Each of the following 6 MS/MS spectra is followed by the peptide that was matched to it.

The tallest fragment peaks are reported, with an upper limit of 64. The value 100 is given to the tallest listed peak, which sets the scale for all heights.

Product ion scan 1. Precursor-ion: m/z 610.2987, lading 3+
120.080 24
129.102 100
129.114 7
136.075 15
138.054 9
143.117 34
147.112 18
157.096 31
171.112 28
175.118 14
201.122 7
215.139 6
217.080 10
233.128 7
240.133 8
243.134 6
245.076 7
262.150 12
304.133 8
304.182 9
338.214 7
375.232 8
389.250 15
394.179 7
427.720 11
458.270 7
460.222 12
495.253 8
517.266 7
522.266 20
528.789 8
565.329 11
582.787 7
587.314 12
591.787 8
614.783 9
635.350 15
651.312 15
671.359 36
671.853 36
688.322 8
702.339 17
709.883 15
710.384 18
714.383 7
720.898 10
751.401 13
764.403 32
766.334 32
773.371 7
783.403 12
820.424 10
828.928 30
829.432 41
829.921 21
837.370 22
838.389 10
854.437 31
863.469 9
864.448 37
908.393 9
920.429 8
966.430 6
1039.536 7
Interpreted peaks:
- imm. F, 120.080
- imm. R, 129.114
- y(1), 175.118
- y(2), 262.150
- y(3), 375.232
- y(4)-CH4SO, 458.270
- y(4), 522.266
- y(5)-CH4SO, 587.314
- b(5), 635.350
- y(5), 651.312
- y(6)-CH4SO, 702.339
- y(6), 766.334
- y(7)-CH4SO, 773.371
- y(7), 837.370
- b(7), 863.469
- y(8), 966.430
Call: IKM(ox)FVLDEADEM(ox)LSR, very high

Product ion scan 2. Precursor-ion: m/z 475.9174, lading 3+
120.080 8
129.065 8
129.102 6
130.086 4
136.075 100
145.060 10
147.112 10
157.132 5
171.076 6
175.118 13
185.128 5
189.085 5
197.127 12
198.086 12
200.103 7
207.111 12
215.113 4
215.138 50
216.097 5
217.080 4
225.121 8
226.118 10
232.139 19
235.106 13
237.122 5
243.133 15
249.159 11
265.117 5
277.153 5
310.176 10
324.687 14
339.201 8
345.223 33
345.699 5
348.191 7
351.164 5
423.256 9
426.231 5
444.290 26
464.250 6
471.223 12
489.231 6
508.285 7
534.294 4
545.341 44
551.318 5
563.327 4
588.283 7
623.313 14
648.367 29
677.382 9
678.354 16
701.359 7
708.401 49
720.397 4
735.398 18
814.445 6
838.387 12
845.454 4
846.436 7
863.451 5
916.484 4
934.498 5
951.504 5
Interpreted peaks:
- y(1)-H2O, 129.102
- y(1)-NH3, 130.086
- imm. Y, 136.075
- b(2), 145.060
- y(1), 147.112
- b(3)-H2O, 198.086
- b(3), 216.097
- y(2), 310.176
- y(5)^2+, 324.687
- PQL internal, 339.201
- AYL internal, 348.191
- y(3), 423.256
- SPQL internal, 426.231
- y(4)-NH3, 534.294
- y(4), 551.318
- y(5), 648.367
- y(6), 735.398
- y(7)-H2O, 845.454
- y(7)-NH3, 846.436
- y(7), 863.451
- y(8)-H2O, 916.484
- y(8), 934.498
Call: GSAYLAQSPQLYK, very high

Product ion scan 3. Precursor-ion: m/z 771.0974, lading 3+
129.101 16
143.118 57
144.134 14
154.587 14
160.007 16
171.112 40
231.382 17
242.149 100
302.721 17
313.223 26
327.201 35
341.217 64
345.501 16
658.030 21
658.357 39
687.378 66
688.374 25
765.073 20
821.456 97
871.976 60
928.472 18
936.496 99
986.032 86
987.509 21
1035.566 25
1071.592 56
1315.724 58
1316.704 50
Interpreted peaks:
- a(2), 143.118
- b(2), 171.112
- b(3), 242.149
- a(4), 313.223
- PTK internal, 327.201
- b(4), 341.217
- y(13)^2+, 658.357
- y(7), 687.378
- y(16)^2+, 821.456
- y(17)^2+, 871.976
- y(18)^2+, 936.496
- y(19)^2+, 986.032
- y(20)^2+, 1035.566
- y(11), 1071.592
- y(13), 1315.724
Call: GIAVVETPTKPFAGQKPGTSGLR, high

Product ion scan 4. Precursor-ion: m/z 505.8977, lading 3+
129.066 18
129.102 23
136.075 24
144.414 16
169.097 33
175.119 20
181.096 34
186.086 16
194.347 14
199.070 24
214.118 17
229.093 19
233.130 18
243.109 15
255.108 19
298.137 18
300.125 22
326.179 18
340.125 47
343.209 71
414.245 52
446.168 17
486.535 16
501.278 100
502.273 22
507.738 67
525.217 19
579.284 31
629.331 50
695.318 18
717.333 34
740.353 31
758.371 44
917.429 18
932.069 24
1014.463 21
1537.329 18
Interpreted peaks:
- GA internal, 129.066
- AP internal, 169.097
- y(1), 175.119
- b(2), 186.086
- GGGG internal, 229.093
- b(3), 243.109
- b(4), 300.125
- y(3)-NH3, 326.179
- b(5)-NH3, 340.125
- y(3), 343.209
- y(4), 414.245
- y(5), 501.278
- y(10)-NH3^2+, 507.738
- y(6), 629.331
- y(7), 758.371
- y(10)-NH3, 1014.463
Call: QGGGGAGGSEEQSAPAR, very high

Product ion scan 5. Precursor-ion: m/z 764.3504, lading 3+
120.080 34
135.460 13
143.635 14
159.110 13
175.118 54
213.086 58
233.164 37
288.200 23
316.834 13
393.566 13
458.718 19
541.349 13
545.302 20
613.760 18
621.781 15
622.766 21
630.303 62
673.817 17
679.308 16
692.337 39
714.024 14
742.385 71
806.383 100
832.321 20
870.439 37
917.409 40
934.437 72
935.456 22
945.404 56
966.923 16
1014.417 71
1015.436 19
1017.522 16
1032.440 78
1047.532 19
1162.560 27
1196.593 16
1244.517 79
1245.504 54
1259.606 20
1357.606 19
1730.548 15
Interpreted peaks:
- imm. F, 120.080
- y(1), 175.118
- PD internal, 213.086
- a(2), 233.164
- y(2), 288.200
- y(7)-H2O^2+, 458.718
- y(4), 545.302
- b(11)-H2O^2+, 613.760
- y(10)-NH3^2+, 621.781
- b(11)^2+, 622.766
- y(10)^2+, 630.303
- y(11)^2+, 673.817
- b(12)^2+, 679.308
- y(5), 692.337
- y(6)-CH4SO, 742.385
- y(6), 806.383
- b(7), 832.321
- y(7)-CH4SO, 870.439
- y(7)-NH3, 917.409
- y(7), 934.437
- b(8), 945.404
- b(9)-H2O, 1014.417
- b(9), 1032.440
- y(8), 1047.532
- y(9), 1162.560
- b(11), 1244.517
- y(10), 1259.606
- b(12), 1357.606
Call: IFC(cam)C(cam)HGGLSPDLQNM(ox)EQIR, very high

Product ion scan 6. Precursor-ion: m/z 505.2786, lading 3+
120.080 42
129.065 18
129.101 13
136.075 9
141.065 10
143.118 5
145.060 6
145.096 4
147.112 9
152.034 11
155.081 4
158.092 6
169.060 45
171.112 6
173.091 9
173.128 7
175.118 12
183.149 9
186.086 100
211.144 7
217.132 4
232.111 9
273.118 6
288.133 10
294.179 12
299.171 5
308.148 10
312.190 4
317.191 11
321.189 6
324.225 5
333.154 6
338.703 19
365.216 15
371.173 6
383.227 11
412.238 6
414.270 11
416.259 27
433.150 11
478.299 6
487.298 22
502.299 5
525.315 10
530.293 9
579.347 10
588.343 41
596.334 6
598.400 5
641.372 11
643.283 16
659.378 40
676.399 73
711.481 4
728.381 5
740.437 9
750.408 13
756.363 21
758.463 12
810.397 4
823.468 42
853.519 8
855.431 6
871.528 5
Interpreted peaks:
- b(2), 145.060
- y(1)-NH3, 158.092
- y(1), 175.118
- b(3), 273.118
- y(3), 317.191
- y(7)-H2O^2+, 321.189
- PIL internal, 324.225
- C(cam)PI internal, 371.173
- y(4), 416.259
- b(4), 433.150
- y(5), 487.298
- y(6), 588.343
- y(7)-H2O, 641.372
- b(6), 643.283
- y(7), 659.378
- y(8)-H2O, 740.437
- b(7), 756.363
- y(9)-H2O, 853.519
- b(8), 855.431
- y(9), 871.528
Call: SGQC(cam)PILVATAVAAR, very high

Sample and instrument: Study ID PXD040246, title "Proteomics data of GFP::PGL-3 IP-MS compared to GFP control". Sampled organism(s): Caenorhabditis elegans. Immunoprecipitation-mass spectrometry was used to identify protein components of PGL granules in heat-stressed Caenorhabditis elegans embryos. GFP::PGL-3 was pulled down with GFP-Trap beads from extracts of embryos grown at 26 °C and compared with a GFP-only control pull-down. Sample details: material: embryos; treatment: heat stress (26 °C); extract: GFP-Trap immunoprecipitation. The digesting enzyme was trypsin. Acquired on Orbitrap Exploris 480 with HCD.